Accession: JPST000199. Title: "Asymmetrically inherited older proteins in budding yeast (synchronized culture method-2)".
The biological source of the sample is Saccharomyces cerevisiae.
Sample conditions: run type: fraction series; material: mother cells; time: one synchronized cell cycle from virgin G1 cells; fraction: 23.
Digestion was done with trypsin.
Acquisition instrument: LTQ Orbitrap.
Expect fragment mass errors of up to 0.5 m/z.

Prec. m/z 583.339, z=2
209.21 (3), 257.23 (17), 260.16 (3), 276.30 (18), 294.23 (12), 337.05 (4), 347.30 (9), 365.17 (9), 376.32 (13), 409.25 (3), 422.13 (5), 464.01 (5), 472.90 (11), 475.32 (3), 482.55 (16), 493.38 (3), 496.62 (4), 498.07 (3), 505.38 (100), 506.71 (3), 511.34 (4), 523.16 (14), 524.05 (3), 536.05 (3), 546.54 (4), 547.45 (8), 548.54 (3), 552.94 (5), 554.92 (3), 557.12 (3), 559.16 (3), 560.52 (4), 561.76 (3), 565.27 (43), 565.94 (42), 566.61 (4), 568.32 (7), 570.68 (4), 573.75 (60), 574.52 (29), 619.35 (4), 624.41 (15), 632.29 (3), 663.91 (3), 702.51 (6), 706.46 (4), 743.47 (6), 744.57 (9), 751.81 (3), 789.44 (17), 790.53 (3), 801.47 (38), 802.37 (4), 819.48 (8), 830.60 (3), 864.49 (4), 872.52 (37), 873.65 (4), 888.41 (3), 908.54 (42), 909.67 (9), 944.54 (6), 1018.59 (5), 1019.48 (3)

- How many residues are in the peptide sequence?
  12 residues in total.

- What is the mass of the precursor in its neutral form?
  Evaluating 2 × (m/z − 1.00728) gives 1164.663 Da.

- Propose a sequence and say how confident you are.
  GVHAGGNLISLK (confidence 0.99)

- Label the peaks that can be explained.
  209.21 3 n/a
257.23 17 n/a
260.16 3 y2
276.30 18 b3-H2O
294.23 12 b3
337.05 4 n/a
347.30 9 y3
365.17 9 b4
376.32 13 n/a
409.25 3 n/a
422.13 5 b5
464.01 5 n/a
472.90 11 n/a
475.32 3 n/a
482.55 16 n/a
493.38 3 n/a
496.62 4 n/a
498.07 3 n/a
505.38 100 y10 2+
506.71 3 n/a
511.34 4 n/a
523.16 14 n/a
524.05 3 n/a
536.05 3 n/a
546.54 4 n/a
547.45 8 n/a
548.54 3 n/a
552.94 5 n/a
554.92 3 n/a
557.12 3 n/a
559.16 3 n/a
560.52 4 n/a
561.76 3 n/a
565.27 43 n/a
565.94 42 n/a
566.61 4 n/a
568.32 7 n/a
570.68 4 n/a
573.75 60 n/a
574.52 29 n/a
619.35 4 n/a
624.41 15 n/a
632.29 3 n/a
663.91 3 n/a
702.51 6 n/a
706.46 4 b8
743.47 6 n/a
744.57 9 y7
751.81 3 n/a
789.44 17 n/a
790.53 3 n/a
801.47 38 y8
802.37 4 n/a
819.48 8 b9
830.60 3 n/a
864.49 4 n/a
872.52 37 y9
873.65 4 y9 isotope
888.41 3 n/a
908.54 42 n/a
909.67 9 n/a
944.54 6 n/a
1018.59 5 n/a
1019.48 3 n/a

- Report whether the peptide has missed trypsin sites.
  No, none.

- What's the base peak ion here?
  The peak at m/z 505.38 is the ion y10 2+, which here means the last 10 residues (HAGGNLISLK), charge 2+.

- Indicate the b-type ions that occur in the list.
  b3, b4, b5, b8 and b9.

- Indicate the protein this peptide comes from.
  tRNA pseudouridine synthase 1 (PUS1, Q12211), residues 136 to 147.